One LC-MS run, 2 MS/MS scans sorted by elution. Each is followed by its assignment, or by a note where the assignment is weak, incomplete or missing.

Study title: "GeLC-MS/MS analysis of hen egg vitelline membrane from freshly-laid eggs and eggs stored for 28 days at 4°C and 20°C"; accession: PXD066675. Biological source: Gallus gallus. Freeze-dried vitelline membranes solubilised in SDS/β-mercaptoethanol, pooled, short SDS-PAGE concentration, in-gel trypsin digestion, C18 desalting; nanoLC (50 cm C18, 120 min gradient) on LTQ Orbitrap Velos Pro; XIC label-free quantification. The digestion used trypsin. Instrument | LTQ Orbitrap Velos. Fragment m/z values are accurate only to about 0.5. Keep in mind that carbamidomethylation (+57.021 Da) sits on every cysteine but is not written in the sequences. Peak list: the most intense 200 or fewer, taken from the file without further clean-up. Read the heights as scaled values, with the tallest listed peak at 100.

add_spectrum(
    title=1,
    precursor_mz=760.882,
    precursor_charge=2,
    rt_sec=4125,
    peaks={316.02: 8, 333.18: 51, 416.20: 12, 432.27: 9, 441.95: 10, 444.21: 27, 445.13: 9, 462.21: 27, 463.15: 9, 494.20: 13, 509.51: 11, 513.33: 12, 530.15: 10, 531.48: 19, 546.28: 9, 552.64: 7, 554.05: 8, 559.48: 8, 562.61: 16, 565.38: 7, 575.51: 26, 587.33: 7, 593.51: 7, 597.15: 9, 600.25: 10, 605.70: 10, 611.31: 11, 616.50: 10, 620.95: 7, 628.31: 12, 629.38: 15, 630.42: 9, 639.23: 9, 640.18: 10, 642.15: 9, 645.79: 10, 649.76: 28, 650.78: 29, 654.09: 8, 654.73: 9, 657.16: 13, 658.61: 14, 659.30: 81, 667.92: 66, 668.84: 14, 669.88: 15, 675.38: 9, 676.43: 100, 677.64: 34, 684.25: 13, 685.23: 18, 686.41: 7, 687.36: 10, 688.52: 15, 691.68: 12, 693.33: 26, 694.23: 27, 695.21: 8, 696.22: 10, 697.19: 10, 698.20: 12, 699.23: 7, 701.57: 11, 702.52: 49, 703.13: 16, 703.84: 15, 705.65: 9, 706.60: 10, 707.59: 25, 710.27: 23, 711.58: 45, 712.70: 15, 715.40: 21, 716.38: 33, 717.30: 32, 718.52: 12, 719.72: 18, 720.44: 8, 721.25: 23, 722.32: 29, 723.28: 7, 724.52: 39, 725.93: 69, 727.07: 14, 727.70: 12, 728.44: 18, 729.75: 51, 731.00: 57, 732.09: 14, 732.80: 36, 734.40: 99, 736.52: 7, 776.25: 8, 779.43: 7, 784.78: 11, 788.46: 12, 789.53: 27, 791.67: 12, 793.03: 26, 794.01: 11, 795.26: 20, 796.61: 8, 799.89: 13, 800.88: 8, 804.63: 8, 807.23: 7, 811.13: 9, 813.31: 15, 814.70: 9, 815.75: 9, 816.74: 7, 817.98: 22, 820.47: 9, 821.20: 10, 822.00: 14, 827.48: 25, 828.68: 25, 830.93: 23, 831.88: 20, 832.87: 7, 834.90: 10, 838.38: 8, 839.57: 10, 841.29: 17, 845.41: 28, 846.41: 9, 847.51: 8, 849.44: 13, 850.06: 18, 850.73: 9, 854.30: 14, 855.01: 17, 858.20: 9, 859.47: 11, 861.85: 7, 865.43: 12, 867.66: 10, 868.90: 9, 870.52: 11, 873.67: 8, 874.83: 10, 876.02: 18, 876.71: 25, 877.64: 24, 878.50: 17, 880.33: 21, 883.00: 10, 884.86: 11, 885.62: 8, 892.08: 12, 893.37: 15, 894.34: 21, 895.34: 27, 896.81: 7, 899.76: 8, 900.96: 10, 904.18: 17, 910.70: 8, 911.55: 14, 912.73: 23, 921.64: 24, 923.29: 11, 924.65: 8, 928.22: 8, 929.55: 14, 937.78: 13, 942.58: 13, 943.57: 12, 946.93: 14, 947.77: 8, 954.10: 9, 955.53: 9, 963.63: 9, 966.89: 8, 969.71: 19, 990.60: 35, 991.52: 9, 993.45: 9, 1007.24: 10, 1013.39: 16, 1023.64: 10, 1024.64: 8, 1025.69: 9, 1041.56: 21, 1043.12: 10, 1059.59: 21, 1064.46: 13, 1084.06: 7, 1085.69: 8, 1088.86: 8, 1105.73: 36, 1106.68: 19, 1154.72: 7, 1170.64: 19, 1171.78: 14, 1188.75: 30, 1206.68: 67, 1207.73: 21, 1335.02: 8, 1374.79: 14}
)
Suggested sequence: VSQTDNSITLEWK
Match confidence: high, 99%
Chemical formula: C66H105N17O24 | Cleavages seen: 11 of 12
Ion assignments: 676.43 is y5+, 1206.68 is y10+, 667.92 is y11++, 333.18 is y2+, 711.58 is y12++, 1105.73 is y9+, 990.60 is y8+, 1188.75 is b11+, 845.41 is b8+, 462.21 is y3+, 789.53 is y6+, 575.51 is y4+, 827.48 is b8-H2O+, 1041.56 is b10-H2O+, 1207.73 is y10+ M+1, 1059.59 is b10+, 1170.64 is b11-H2O+, 1106.68 is y9+ M+1, 1171.78 is b11-H2O+ M+1, 1374.79 is b12+, 416.20 is b4+, 513.33 is b5-H2O+, 991.52 is y8+ M+1, 846.41 is b8+ M+1, 463.15 is y3+ M+1

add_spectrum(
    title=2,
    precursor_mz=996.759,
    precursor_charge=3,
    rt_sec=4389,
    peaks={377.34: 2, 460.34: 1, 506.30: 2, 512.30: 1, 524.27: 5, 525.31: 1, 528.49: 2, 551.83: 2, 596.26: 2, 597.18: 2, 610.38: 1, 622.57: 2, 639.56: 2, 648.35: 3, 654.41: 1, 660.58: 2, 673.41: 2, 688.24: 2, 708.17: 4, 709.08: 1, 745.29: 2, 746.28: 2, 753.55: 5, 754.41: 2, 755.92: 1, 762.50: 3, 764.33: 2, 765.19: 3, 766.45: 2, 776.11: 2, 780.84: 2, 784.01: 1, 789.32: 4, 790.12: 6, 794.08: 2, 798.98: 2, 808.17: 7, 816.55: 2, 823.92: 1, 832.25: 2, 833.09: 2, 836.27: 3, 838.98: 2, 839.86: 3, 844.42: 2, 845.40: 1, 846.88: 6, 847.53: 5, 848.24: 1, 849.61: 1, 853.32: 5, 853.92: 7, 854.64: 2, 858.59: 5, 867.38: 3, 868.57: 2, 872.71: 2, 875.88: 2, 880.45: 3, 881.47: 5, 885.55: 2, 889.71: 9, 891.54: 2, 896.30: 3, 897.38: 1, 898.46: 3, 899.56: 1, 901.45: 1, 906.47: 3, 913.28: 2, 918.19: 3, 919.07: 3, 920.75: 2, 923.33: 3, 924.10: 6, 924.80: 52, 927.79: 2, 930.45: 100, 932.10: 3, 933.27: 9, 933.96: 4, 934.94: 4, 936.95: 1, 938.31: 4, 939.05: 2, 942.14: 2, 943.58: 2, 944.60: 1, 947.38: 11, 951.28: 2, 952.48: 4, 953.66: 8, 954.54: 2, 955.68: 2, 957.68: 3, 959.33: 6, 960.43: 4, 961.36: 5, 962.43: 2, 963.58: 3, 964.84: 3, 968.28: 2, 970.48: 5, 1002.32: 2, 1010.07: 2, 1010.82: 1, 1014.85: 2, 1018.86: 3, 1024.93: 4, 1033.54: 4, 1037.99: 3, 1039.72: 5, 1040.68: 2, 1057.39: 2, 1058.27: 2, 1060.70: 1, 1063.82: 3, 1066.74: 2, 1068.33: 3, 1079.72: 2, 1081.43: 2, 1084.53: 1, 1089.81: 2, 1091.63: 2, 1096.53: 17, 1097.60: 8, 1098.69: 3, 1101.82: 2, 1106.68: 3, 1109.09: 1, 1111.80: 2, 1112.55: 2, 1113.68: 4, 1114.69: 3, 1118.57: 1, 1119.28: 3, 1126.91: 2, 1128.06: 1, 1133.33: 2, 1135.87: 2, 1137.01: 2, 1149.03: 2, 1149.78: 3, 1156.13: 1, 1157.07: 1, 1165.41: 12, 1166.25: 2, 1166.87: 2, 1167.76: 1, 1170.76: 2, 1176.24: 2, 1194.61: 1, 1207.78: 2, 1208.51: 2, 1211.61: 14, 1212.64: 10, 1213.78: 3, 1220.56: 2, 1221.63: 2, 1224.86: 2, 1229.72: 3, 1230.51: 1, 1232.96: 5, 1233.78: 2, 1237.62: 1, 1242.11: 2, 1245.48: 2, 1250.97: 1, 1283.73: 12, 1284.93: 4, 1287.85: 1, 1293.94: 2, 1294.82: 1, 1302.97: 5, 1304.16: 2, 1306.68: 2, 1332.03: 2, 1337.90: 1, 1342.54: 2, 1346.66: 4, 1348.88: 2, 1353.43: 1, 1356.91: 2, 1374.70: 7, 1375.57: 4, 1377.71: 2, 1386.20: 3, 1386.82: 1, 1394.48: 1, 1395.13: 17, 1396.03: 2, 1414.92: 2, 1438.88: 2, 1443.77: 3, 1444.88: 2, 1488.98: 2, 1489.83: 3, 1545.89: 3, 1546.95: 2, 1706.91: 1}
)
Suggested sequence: no confident match